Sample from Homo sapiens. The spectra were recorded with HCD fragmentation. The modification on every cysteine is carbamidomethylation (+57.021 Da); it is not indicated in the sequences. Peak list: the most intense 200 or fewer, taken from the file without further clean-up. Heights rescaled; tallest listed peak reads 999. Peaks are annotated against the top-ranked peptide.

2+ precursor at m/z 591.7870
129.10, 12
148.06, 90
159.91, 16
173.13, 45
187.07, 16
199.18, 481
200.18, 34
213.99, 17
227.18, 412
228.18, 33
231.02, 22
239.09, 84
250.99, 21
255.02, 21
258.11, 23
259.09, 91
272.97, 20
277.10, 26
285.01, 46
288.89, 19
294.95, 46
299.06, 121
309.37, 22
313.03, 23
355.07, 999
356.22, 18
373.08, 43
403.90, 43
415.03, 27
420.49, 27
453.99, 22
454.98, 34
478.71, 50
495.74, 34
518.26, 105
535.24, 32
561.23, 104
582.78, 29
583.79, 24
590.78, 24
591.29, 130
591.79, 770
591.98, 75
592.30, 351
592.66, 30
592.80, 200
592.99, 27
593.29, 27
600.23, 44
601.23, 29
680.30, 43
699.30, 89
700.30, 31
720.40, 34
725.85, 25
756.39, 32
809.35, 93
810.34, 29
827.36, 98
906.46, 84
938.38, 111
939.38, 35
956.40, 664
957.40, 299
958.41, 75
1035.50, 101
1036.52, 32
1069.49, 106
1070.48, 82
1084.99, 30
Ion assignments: 148.06 [y1]; 277.10 [y2]; 600.23 [y5]; 699.30 [y6]; 827.36 [y7]; 956.40 [y8]; 478.71 [y8(2+)]; 1069.49 [y9]; 535.24 [y9(2+)]; 227.18 [b2]; 356.22 [b3]; 720.40 [b6]; 906.46 [b8]; 1035.50 [b9]; 518.26 [b9(2+)]; 259.09 [y2-18]; 809.35 [y7-18]; 810.34 [y7-17]; 938.38 [y8-18]; 199.18 [a2]; 582.78 [precursor-18(2+)]; 591.79 [precursor(2+)]; 187.07 [internal GE]; 258.11 [internal EQ]; 200.18 [a2 iso1]; 228.18 [b2 iso1]; 601.23 [y5 iso1]; 700.30 [y6 iso1]; 939.38 [y8-18 iso1]; 957.40 [y8 iso1]; 958.41 [y8 iso2]; 1070.48 [y9 iso1]
Candidates, best first:
#1 LLEQVHGEEE, 0.99
Modified residues: none | Bonds covered: 8 of 9 | Neutral mass: 1181.559 Da | Order taken from the database: G7-E8